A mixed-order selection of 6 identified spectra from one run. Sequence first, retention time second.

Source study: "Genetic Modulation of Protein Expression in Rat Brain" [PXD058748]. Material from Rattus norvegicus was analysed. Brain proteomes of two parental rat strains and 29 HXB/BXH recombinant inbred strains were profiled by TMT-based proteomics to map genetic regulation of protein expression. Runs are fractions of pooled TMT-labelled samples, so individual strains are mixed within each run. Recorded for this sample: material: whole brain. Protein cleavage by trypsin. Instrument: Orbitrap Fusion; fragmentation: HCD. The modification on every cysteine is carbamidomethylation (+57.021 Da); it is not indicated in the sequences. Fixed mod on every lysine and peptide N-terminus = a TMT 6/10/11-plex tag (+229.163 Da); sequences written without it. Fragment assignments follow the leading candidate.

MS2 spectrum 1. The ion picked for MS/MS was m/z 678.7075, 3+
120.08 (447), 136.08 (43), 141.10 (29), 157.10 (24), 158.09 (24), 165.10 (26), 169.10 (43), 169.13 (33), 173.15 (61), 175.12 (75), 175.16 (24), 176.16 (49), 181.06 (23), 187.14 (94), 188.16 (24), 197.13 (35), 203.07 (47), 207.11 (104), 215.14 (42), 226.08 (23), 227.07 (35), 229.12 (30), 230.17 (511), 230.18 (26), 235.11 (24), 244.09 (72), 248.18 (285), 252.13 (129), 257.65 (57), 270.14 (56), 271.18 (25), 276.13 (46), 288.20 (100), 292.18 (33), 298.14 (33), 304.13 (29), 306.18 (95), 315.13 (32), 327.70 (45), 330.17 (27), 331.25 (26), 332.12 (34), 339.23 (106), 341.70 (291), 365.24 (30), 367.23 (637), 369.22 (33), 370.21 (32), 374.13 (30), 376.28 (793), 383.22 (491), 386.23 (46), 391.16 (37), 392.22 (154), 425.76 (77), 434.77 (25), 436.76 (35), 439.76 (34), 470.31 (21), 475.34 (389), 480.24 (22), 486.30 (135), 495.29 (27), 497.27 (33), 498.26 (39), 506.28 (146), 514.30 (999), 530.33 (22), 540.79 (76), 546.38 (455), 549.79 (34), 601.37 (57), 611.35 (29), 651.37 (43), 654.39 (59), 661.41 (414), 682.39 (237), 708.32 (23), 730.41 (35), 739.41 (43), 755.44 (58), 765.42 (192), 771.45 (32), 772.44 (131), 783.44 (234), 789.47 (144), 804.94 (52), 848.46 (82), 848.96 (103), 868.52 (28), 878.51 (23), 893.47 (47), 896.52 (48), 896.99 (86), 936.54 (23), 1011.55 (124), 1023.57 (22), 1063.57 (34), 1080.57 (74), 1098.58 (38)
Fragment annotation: [(120.08, "immonium F"), (141.10, "internal PA-CO"), (169.10, "internal PA"), (187.14, "internal TI-CO"), (197.13, "internal TI-H2O"), (203.07, "internal DS"), (207.11, "internal SF-CO"), (215.14, "internal TI"), (229.12, "internal ID"), (230.17, "intact tag"), (235.11, "internal SF"), (244.09, "internal QD"), (252.13, "internal PAT-H2O"), (257.65, "b2^2"), (270.14, "internal PAT"), (276.13, "internal FQ"), (306.18, "b3^2"), (315.13, "internal QDA"), (330.17, "internal TID"), (339.23, "a1"), (341.70, "b4^2"), (367.23, "b1"), (376.28, "y1"), (383.22, "b5-H2O^2"), (386.23, "y5-H2O^2"), (391.16, "internal FQD"), (392.22, "b5^2"), (439.76, "b6-H2O^2"), (475.34, "y2"), (486.30, "a2"), (497.27, "b7-H2O^2"), (498.26, "internal PATID"), (506.28, "b7^2"), (514.30, "b2"), (540.79, "b8-H2O^2"), (546.38, "y3"), (549.79, "b8^2"), (611.35, "b3"), (654.39, "a4"), (661.41, "y4"), (682.39, "b4"), (755.44, "a5"), (765.42, "b5-H2O"), (771.45, "y5-H2O"), (772.44, "y5-NH3"), (783.44, "b5"), (789.47, "y5"), (868.52, "a6"), (878.51, "b6-H2O"), (896.52, "b6"), (936.54, "y6"), (1011.55, "b7"), (1023.57, "y7"), (1080.57, "b8-H2O"), (1098.58, "b8")]
Proposed sequence: HFPATIDSFQDAVK (prob. 99%)
RT: 40.2 min

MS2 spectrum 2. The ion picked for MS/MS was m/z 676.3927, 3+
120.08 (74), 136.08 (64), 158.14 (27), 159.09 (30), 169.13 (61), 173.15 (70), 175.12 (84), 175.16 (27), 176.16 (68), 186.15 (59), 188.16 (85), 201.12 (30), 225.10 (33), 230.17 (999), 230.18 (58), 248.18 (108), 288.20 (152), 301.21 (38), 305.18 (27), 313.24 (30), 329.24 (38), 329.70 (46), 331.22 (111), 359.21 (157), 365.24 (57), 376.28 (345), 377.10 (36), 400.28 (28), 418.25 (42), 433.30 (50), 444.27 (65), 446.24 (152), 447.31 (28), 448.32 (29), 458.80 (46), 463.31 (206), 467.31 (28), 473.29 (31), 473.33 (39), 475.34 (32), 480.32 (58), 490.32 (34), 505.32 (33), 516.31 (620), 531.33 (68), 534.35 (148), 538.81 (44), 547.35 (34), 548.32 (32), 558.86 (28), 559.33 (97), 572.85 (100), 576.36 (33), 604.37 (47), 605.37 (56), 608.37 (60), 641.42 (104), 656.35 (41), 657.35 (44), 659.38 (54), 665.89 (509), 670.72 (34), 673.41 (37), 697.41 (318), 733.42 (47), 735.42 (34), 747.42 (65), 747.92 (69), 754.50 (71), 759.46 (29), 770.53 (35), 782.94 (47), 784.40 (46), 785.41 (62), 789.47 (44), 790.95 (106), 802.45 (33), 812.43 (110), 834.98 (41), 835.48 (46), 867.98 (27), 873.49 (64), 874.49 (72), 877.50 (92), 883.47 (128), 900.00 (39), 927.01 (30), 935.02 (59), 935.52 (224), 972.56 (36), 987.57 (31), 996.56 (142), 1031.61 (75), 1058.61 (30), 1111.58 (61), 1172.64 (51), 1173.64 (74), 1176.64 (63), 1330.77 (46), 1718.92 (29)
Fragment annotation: [(136.08, "immonium Y"), (201.12, "internal SI"), (230.17, "intact tag"), (331.22, "a1"), (359.21, "b1"), (376.28, "y1"), (418.25, "a2"), (446.24, "b2"), (458.80, "b4^2"), (463.31, "y2"), (473.29, "internal KD"), (516.31, "b5^2"), (531.33, "a3"), (534.35, "y3"), (559.33, "b3"), (572.85, "b6^2"), (608.37, "b7^2"), (665.89, "b8^2"), (670.72, "parent-NH3^3"), (673.41, "internal SIKD"), (697.41, "y4"), (747.42, "b9^2"), (747.92, "b9^2 M+1"), (782.94, "b10^2"), (812.43, "y5"), (834.98, "y11^2"), (835.48, "y11^2 M+1"), (883.47, "y6"), (996.56, "y7"), (1031.61, "b5"), (1111.58, "y8"), (1330.77, "b8")]
Proposed sequence: ESIKDLADYASK (prob. 99%)
RT: 39.4 min

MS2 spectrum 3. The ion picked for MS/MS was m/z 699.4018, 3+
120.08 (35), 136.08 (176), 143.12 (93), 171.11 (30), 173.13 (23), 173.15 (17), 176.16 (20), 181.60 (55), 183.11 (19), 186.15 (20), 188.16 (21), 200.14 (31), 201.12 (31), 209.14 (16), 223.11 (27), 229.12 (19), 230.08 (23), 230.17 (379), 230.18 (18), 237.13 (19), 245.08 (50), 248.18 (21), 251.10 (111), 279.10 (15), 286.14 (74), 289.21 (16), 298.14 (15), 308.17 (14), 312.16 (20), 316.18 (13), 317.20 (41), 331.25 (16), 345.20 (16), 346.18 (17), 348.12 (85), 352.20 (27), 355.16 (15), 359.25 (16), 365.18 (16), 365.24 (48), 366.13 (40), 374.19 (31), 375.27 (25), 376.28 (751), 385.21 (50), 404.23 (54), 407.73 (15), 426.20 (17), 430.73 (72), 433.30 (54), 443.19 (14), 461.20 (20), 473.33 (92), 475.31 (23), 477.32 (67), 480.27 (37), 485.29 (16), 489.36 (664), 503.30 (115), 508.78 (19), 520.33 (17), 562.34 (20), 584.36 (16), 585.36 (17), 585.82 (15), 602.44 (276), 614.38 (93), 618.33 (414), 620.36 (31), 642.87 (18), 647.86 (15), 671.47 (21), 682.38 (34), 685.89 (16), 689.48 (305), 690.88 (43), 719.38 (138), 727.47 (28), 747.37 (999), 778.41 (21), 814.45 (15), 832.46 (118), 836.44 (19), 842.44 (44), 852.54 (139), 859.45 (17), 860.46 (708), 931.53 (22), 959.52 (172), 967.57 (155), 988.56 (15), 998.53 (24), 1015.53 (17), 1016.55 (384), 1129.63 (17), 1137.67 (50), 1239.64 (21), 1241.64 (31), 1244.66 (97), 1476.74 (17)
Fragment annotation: [(136.08, "immonium Y"), (143.12, "internal GI-CO"), (171.11, "internal GI"), (173.13, "internal SL-CO"), (183.11, "internal SL-H2O"), (201.12, "internal SL"), (223.11, "internal YS-CO"), (229.12, "internal ID"), (230.17, "intact tag"), (245.08, "internal DE"), (251.10, "internal YS"), (279.10, "internal DY"), (286.14, "internal GID"), (289.21, "a1"), (317.20, "b1"), (348.12, "internal DYS-H2O"), (359.25, "y1-NH3"), (366.13, "internal DYS"), (376.28, "y1"), (385.21, "internal VGID"), (404.23, "b2"), (475.31, "a3"), (485.29, "b3-H2O"), (489.36, "y2"), (503.30, "b3"), (602.44, "y3"), (618.33, "b4"), (671.47, "y4-H2O"), (689.48, "y4"), (719.38, "a5"), (747.37, "b5"), (832.46, "a6"), (842.44, "b6-H2O"), (852.54, "y5"), (860.46, "b6"), (931.53, "a7"), (959.52, "b7"), (967.57, "y6"), (998.53, "b8-H2O"), (1016.55, "b8"), (1129.63, "b9"), (1137.67, "y8"), (1244.66, "b10"), (1476.74, "b12-H2O")]
Proposed sequence: SSVDELVGIDYSLLK (prob. 99%)
RT: 61.4 min

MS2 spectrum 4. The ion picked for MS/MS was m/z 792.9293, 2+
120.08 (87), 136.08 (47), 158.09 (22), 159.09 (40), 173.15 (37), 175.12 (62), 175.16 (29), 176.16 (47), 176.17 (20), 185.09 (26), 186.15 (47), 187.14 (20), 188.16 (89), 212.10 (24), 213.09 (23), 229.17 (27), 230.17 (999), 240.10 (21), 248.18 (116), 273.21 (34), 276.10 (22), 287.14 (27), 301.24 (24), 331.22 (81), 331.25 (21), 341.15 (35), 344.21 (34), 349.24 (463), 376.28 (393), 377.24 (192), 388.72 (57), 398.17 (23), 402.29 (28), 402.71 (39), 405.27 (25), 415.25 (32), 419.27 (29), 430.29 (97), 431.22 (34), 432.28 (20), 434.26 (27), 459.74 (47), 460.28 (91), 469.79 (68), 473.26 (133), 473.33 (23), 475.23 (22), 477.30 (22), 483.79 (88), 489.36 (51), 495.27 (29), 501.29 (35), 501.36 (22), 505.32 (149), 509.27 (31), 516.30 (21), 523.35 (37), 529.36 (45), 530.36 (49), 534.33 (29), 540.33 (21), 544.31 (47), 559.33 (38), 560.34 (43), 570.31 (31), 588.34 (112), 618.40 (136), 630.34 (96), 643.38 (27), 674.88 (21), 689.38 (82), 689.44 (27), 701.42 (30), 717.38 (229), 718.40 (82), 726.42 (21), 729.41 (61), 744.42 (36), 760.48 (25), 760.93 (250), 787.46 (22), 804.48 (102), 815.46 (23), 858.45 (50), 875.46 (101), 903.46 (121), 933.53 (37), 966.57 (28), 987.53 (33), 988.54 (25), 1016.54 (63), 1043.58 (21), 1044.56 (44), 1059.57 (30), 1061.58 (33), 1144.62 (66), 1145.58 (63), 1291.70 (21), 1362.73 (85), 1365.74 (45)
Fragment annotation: [(120.08, "immonium F"), (159.09, "immonium W"), (230.17, "intact tag"), (349.24, "a1"), (376.28, "y1"), (377.24, "b1"), (460.28, "b2-CH4SO"), (505.32, "y2"), (588.34, "b3-CH4SO"), (618.40, "y3"), (717.38, "b4-CH4SO"), (760.93, "parent-CH4SO^2"), (787.46, "y4-NH3"), (804.48, "y4"), (903.46, "b5-CH4SO"), (933.53, "y5"), (1016.54, "b6-CH4SO"), (1043.58, "y6-H2O"), (1044.56, "y6-NH3"), (1061.58, "y6"), (1144.62, "y7-CH4SO"), (1145.58, "b7-CH4SO")]
Proposed sequence: FM[+15.9949]QEWLEK (prob. 99%)
RT: 41.8 min

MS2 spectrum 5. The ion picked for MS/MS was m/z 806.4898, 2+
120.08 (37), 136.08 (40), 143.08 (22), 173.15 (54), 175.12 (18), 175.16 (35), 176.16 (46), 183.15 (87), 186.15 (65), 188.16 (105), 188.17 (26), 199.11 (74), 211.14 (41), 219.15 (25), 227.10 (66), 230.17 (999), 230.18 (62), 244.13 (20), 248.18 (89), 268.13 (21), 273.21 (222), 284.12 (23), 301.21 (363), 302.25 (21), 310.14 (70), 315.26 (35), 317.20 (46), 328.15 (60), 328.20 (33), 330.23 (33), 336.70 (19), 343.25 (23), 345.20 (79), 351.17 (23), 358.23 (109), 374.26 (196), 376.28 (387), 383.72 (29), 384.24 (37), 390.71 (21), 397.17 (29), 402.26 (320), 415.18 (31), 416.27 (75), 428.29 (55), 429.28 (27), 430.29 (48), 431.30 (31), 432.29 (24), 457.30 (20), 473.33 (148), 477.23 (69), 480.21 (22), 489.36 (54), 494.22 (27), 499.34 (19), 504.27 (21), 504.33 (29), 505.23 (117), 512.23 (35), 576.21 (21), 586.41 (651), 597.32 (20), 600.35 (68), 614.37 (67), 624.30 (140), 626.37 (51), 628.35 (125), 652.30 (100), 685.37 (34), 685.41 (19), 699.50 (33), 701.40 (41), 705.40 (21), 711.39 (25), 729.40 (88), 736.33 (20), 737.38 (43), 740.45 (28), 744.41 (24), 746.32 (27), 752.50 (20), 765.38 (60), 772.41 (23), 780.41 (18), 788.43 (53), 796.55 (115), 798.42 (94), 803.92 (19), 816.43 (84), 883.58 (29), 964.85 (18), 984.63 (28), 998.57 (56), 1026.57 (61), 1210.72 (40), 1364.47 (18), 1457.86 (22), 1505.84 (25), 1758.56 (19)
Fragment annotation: [(230.17, "intact tag"), (273.21, "a1"), (301.21, "b1"), (310.14, "internal TPE-H2O"), (328.15, "internal TPE"), (374.26, "a2"), (376.28, "y1"), (384.24, "b2-H2O"), (402.26, "b2"), (415.18, "internal PETS"), (489.36, "y2"), (512.23, "internal PETSP"), (586.41, "y3"), (600.35, "a4"), (628.35, "b4"), (699.50, "y4"), (701.40, "a5"), (711.39, "b5-H2O"), (729.40, "b5"), (788.43, "a6"), (796.55, "y5"), (798.42, "b6-H2O"), (816.43, "b6"), (883.58, "y6"), (984.63, "y7"), (998.57, "a8"), (1026.57, "b8"), (1210.72, "y9")]
Proposed sequence: ATPETSPLPLK (prob. 99%)
RT: 33.2 min

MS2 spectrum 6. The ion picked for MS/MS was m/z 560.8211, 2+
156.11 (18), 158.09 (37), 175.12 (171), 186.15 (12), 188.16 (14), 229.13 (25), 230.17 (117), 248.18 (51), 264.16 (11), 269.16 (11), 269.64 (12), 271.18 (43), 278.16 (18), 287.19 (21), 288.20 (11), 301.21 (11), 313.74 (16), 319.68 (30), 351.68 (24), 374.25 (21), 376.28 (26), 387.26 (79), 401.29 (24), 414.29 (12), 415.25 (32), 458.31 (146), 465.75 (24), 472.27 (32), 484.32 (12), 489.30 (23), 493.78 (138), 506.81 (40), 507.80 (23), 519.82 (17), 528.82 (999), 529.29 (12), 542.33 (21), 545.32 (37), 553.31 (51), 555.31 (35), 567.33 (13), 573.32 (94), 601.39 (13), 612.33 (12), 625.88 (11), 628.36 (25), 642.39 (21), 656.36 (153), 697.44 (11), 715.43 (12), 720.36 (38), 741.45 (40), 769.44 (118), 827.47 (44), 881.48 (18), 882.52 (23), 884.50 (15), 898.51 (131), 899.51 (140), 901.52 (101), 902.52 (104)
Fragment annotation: [(158.09, "y1-NH3"), (175.12, "y1"), (230.17, "intact tag"), (271.18, "y2-NH3"), (287.19, "b1"), (288.20, "y2"), (387.26, "a2"), (401.29, "y3"), (415.25, "b2"), (472.27, "b3"), (484.32, "y4-CH4SO"), (528.82, "parent-CH4SO^2"), (545.32, "a4"), (555.31, "b4-H2O"), (573.32, "b4"), (642.39, "y6-CH4SO"), (656.36, "b5-CH4SO"), (720.36, "b5"), (769.44, "b6-CH4SO"), (882.52, "b7-CH4SO")]
Proposed sequence: GQGTM[+15.9949]LLR (prob. 99%)
RT: 17.7 min